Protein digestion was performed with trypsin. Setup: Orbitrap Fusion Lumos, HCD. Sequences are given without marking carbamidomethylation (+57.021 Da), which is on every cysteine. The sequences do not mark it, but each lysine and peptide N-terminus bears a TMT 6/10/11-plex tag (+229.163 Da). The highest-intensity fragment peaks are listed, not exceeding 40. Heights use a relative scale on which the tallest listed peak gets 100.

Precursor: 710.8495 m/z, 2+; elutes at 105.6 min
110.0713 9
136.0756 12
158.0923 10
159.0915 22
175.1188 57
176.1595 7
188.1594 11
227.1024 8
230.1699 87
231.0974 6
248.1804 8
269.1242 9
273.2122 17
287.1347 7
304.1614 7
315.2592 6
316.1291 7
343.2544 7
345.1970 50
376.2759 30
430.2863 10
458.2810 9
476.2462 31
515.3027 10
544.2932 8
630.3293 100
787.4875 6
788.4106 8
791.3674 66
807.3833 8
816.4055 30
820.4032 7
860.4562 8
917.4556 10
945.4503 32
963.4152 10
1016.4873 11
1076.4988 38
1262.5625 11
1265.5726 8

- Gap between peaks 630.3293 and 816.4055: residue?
  The residue matching the gap of 186.0762 is tryptophan (W), residue mass 186.0793.

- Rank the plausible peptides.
  DLGDWEATER, probability 0.99

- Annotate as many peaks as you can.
  b4 = 630.3293 | whole tag = 230.1699 | y6 = 791.3674 | y1 = 175.1188 | b1 = 345.1970 | y9 = 1076.4988 | b6 = 945.4503 | y4 = 476.2462 | b5 = 816.4055 | imm. W = 159.0915 | b7 = 1016.4873 | a2 = 430.2863 | b3 = 515.3027 | a6 = 917.4556 | y8 = 963.4152 | y1-NH3 = 158.0923 | b2 = 458.2810 | a5 = 788.4106 | WE internal = 316.1291 | y2-NH3 = 287.1347 | y2 = 304.1614 | TE internal = 231.0974

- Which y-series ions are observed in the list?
  y1, y2, y4, y6, y8 and y9.